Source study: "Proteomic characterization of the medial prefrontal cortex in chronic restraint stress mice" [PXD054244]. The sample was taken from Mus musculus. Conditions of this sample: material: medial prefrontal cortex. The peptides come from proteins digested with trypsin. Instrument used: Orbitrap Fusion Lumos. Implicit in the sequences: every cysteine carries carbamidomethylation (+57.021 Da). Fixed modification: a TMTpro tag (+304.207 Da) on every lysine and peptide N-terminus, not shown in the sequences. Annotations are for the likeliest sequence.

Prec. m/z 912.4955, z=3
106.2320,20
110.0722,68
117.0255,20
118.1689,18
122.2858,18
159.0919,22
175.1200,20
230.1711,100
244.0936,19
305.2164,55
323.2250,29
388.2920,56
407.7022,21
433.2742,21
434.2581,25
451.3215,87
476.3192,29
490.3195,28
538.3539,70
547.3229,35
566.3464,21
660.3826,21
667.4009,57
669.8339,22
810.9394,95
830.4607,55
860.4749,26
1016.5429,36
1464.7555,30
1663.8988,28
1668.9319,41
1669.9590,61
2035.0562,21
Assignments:
  159.09 imm. W
  244.09 int EN
  305.22 whole tag
  433.27 b1+
  451.32 y1+
  490.32 b3++
  538.35 y2+
  547.32 b2+
  660.38 b6++
  667.40 y3+
  810.94 b8++
  830.46 y4+
  860.47 b9++
  1016.54 y5+
Possible sequences:
1. QNKPENWDVWYESK (0.99)
Chemical formula: C107[13C]21H190N24[15N]6O35
Calculated mass: 2734.4537 Da
Error: +4.0 ppm
Matched intensity: 49%
Backbone bonds with an ion: 10 of 13
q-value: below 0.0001
From protein: Divergent protein kinase domain 2A (Dipk2a, Q3USZ8)
Taxon: Mus musculus
Measured neutral mass: 2734.465 Da